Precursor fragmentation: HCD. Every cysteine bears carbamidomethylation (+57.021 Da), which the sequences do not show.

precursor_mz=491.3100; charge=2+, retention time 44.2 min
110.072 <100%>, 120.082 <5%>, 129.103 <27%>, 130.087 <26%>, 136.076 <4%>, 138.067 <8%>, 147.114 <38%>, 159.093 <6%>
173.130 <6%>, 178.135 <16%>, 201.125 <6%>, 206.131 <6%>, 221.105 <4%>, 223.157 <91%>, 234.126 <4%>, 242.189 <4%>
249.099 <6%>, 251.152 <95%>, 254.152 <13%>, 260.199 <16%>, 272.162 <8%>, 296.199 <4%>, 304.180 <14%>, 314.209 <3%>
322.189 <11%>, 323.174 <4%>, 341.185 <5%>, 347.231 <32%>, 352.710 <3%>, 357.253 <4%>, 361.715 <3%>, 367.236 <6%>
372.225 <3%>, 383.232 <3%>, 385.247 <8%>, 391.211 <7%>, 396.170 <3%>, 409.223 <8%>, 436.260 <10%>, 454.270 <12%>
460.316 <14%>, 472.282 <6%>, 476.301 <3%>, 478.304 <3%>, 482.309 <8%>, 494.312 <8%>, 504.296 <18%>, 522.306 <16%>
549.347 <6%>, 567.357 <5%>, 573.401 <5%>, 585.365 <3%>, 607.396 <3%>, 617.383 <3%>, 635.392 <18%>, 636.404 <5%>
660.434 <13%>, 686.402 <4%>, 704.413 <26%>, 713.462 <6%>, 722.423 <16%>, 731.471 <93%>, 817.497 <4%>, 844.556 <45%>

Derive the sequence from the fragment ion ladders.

The precursor, m/z 491.3100 with charge state 2+, has neutral mass 980.605 Da.

We read the y series from the C-terminus, starting from water plus a proton (19.018):
y1 147.114: +128.096 = K
y2 260.199: +113.085 = L/I
y3 347.231: +87.032 = S
y4 460.316: +113.085 = L/I
y5 573.401: +113.085 = L/I
y6 660.434: +87.033 = S
y7 731.471: +71.037 = A
y8 844.556: +113.085 = L/I
From the last y ion up to MH+: 137.06 = H

Beginning at a proton (1.007), read the b ions from the N-terminus:
b2 251.152: +250.145 = tentatively H + L/I, order unknown
b3 322.189: +71.037 = A
b4 409.223: +87.034 = S
b5 522.306: +113.083 = L/I
b6 635.392: +113.086 = L/I
b7 722.423: +87.031 = S
Spacing between the final b ion and MH+ minus water: 241.18 = tentatively K + L/I, order unknown

The matching peptide is HLASILSLK; 980.602 Da is its calculated mass. Caveat: nothing in these steps tells L from I.

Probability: 99%
Annotation:
- y1, 147.114
- y2, 260.199
- y3, 347.231
- y4, 460.316
- y5, 573.401
- y6, 660.434
- y7, 731.471
- y8, 844.556
- b2, 251.152
- b3, 322.189
- b4, 409.223
- b5, 522.306
- b6, 635.392
- b7, 722.423
- b7²⁺, 361.715
- y1-H2O, 129.103
- y1-NH3, 130.087
- y2-H2O, 242.189
- y7-H2O, 713.462
- b3-H2O, 304.180
- b4-H2O, 391.211
- b5-H2O, 504.296
- b6-H2O, 617.383
- b7-H2O, 704.413
- b7-H2O²⁺, 352.710
- b8-H2O, 817.497
- a2, 223.157
- a5, 494.312
- a6, 607.396
- p-H2O²⁺, 482.309
- internal-SI-CO, 173.130
- internal-SI, 201.125
- internal-LAS-H2O, 254.152
- internal-LAS, 272.162
- internal-SIL-H2O, 296.199
- internal-SIL, 314.209
- internal-LASI, 385.247
- immonium H, 110.072